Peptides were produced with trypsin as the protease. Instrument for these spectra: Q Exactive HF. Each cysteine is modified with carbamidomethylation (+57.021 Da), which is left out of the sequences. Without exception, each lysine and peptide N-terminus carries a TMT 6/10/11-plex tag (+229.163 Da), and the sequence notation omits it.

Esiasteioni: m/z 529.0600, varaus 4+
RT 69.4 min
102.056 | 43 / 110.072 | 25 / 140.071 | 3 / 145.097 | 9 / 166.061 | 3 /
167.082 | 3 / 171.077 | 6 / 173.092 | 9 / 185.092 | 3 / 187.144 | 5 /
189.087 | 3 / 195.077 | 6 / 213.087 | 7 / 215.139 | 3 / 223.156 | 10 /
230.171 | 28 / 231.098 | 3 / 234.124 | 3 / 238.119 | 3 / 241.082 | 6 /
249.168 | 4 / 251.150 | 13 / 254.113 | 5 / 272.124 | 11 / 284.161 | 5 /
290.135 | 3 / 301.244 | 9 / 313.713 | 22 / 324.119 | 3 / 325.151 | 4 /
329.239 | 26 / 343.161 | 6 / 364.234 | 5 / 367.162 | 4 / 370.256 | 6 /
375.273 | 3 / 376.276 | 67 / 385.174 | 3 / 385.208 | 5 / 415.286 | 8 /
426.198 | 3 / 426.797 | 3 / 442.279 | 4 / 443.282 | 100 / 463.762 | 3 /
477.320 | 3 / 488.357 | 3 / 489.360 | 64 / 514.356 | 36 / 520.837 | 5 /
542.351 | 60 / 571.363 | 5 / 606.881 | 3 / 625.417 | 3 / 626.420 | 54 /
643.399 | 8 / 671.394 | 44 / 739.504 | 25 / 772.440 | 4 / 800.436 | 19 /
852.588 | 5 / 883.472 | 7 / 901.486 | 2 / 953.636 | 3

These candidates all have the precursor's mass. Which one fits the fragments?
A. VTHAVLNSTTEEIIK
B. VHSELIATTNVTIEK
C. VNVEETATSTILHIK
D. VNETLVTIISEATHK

Answer: C
Looking at matched b and y ions, we get 3 for A, 2 for B, 19 for C and 4 for D.

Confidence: fairly high, 90%
Matched peaks:
| m/z | ion |
|---|---|
| 443.28 | b2 |
| 376.28 | y1 |
| 489.36 | y2 |
| 542.35 | b3 |
| 626.42 | y3 |
| 671.39 | b4 |
| 102.06 | imm(E) |
| 514.36 | a3 |
| 230.17 | intact tag |
| 329.24 | b1 |
| 110.07 | imm(H) |
| 739.50 | y4 |
| 313.71 | y3^2 |
| 800.44 | b5 |
| 251.15 | internal LH |
| 272.12 | internal TST-H2O |
| 223.16 | internal LH-CO |
| 145.10 | internal TA-CO |
| 301.24 | a1 |
| 173.09 | internal TA |
| 643.40 | a4 |
| 415.29 | a2 |
| 883.47 | b6-H2O |
| 213.09 | internal ET-H2O |
| 343.16 | internal NVE |
| 370.26 | y4^2 |
| 171.08 | internal TS-H2O |
| 364.23 | internal ILH |
| 520.84 | y7^2 |
| 571.36 | y8^2 |
| 187.14 | internal TI-CO |
| 852.59 | y5 |
| 772.44 | a5 |
| 325.15 | internal NVE-H2O |
| 215.14 | internal TI |
| 189.09 | internal TS |
| 290.14 | internal TST |
| 477.32 | y6^2 |
| 953.64 | y6 |
| 231.10 | internal ET |
| 426.80 | y5^2 |
| 606.88 | y9^2 |
| 901.49 | b6 |